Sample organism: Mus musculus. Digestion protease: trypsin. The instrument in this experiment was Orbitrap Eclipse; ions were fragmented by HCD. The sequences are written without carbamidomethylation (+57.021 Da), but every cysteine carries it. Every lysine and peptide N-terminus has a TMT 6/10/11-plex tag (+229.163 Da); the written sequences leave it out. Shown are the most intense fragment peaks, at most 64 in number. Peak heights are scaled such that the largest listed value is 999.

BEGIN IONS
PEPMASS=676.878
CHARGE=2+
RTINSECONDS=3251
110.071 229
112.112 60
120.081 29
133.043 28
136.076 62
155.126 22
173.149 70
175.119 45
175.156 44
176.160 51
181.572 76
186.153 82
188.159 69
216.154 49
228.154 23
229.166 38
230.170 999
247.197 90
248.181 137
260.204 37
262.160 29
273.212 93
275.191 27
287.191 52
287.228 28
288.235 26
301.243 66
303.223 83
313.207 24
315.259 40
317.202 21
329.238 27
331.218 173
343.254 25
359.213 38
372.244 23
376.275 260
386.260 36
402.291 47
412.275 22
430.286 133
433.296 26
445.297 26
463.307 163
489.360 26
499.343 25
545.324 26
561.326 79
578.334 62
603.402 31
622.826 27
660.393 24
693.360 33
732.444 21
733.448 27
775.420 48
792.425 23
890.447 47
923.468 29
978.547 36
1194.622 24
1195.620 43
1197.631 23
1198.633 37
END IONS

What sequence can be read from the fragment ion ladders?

The neutral mass calculated from the precursor m/z 676.878 and charge 2+ is 1351.741 Da.

y ladder as read from the C-terminus, with water plus a proton (19.018) as the base:
y1 376.275: +357.257 = K(+229.16)
y2 463.307: +87.032 = S
y3 578.334: +115.027 = D
y4 693.360: +115.026 = D
y5 792.425: +99.065 = V
y6 923.468: +131.043 = M
End of the y ladder to MH+: 429.28 = a gap that fits L/I + S, or T + V, after taking off the terminal +229.16 (order open)

The b series goes from the N-terminus, and its starting value is a proton (1.007):
b1 331.218: +330.211 = T with the terminal +229.16
b2 430.286: +99.068 = V
b3 561.326: +131.040 = M
b4 660.393: +99.067 = V
b5 775.420: +115.027 = D
b6 890.447: +115.027 = D
Interval from the last b ion to the full peptide (MH+ less H2O): 444.29 = a gap that fits K(+229.16) + S (order open)

The match is the peptide TVMVDDSK. Its calculated mass is 1351.742 Da.

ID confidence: 99%
Interpreted peaks:
mz,ion
230.170,cleaved tag
303.223,a_1
331.218,b_1
376.275,y_1
402.291,a_2
412.275,b_2-H2O
430.286,b_2
445.297,y_2-H2O
463.307,y_2
561.326,b_3
578.334,y_3
660.393,b_4
693.360,y_4
775.420,b_5
792.425,y_5
890.447,b_6
923.468,y_6